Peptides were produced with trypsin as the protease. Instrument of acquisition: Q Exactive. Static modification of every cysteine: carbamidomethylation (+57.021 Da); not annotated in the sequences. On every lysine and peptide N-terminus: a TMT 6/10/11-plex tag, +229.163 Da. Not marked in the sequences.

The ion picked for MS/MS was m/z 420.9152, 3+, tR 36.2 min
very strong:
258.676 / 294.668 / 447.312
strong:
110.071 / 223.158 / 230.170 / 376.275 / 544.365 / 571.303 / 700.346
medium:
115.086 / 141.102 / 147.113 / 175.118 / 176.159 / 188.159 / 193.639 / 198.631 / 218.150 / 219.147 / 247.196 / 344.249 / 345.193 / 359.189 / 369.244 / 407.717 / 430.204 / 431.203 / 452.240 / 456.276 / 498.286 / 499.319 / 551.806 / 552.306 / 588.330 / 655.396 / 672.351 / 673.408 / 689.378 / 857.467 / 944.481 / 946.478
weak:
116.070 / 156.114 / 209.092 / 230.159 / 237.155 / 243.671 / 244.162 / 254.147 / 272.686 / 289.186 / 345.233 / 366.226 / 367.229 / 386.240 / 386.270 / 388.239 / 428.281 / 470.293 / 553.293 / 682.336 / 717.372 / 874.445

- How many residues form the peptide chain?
  Residues: 7.

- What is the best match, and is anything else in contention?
    RSDEPAK [99%]

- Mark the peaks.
  294.668 b3²⁺, 447.312 y2, 376.275 y1, 230.170 whole tag, 571.303 b3-NH3, 544.365 y3, 700.346 b4-NH3, 588.330 b3, 193.639 b1²⁺, 359.189 b4²⁺, 456.276 b2-NH3, 407.717 b5²⁺, 673.408 y4, 689.378 a4, 655.396 y4-H2O, 386.270 b1, 717.372 b4, 237.155 b2²⁺, 272.686 y3²⁺

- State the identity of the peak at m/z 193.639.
  The ion observed at m/z 193.639 is b1²⁺. It represents the first residue (R), charge 2+.